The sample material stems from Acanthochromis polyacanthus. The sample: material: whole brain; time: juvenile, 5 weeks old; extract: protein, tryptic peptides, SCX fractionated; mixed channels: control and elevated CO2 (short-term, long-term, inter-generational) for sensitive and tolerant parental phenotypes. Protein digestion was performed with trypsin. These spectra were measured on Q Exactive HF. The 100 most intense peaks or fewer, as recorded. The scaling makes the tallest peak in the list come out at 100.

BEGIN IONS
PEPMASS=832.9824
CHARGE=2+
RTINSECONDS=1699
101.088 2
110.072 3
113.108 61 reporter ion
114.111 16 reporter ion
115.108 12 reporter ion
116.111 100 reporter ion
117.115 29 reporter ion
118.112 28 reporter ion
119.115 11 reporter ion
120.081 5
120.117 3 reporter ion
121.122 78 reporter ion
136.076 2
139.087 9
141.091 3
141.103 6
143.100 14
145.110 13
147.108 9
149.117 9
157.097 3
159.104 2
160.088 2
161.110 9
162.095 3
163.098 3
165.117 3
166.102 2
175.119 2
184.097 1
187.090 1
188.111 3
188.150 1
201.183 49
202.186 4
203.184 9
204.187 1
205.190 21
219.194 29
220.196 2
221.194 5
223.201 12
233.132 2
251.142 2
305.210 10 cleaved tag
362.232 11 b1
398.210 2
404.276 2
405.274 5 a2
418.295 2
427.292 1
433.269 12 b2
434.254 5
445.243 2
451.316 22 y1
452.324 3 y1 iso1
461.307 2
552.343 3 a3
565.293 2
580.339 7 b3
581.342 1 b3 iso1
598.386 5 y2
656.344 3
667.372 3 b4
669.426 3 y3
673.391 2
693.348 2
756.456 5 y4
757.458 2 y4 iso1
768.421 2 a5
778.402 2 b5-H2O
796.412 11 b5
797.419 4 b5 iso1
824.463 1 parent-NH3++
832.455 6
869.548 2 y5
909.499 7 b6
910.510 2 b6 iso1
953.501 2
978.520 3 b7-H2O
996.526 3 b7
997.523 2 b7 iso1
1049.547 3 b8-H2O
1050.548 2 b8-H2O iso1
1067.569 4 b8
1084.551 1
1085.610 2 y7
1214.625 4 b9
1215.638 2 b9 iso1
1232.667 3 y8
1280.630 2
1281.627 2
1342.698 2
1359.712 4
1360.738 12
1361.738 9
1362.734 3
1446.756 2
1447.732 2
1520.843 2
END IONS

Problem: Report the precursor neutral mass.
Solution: With 1.00728 as the proton mass, (m/z − 1.00728) × 2 = 1663.950 Da.

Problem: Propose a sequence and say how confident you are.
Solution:
- [iTRAQ8plex]-GAFSEISAFK[iTRAQ8plex] (fairly confident, 90%)

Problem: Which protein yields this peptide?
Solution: Host cell factor 1 (A0A3Q1FNH3), residues 1551 to 1560; it is shared, with other genes numbering 1.

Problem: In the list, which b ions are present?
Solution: b1, b2, b3, b4, b5, b6, b7, b8 and b9.

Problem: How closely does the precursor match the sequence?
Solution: m/z (calc) = 832.9770; error = +6.5 ppm.

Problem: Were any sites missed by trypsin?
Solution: Zero.